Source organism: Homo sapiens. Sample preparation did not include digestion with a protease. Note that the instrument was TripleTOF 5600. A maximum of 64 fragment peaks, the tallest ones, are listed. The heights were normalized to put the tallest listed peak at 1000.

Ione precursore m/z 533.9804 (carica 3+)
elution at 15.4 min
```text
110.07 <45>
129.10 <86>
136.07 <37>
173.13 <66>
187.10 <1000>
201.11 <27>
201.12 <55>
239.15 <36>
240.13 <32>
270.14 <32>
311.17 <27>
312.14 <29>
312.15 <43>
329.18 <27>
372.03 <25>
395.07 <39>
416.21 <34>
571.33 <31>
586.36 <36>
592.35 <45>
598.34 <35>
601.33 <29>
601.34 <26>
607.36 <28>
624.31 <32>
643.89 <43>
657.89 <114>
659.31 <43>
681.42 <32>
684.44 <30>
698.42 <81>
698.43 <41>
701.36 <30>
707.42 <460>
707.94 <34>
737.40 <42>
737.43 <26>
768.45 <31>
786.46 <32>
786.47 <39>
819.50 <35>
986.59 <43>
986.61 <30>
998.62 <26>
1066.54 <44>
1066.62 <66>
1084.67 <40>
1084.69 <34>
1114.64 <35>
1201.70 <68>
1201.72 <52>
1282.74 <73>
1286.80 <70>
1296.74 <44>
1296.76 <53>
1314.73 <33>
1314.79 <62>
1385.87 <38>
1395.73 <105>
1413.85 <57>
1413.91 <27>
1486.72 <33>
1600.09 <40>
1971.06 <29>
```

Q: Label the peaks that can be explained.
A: 187.10 = y2, 201.12 = b2, 586.36 = b5, 786.47 = b7, 986.59 = b9, 1114.64 = b10, 1201.70 = b11, 601.34 = b11(2+), 1314.79 = b12, 657.89 = b12(2+), 1413.85 = b13, 707.42 = b13(2+), 312.15 = b3-18, 681.42 = b6-18, 768.45 = b7-18, 592.35 = b11-18(2+), 1296.76 = b12-18, 698.42 = b13-18(2+), 173.13 = a2, 311.17 = int SIQ-18, 329.18 = int SIQ, 416.21 = int SSIQ

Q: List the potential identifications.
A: LSEKKISSIQSIVPA
How sure: firm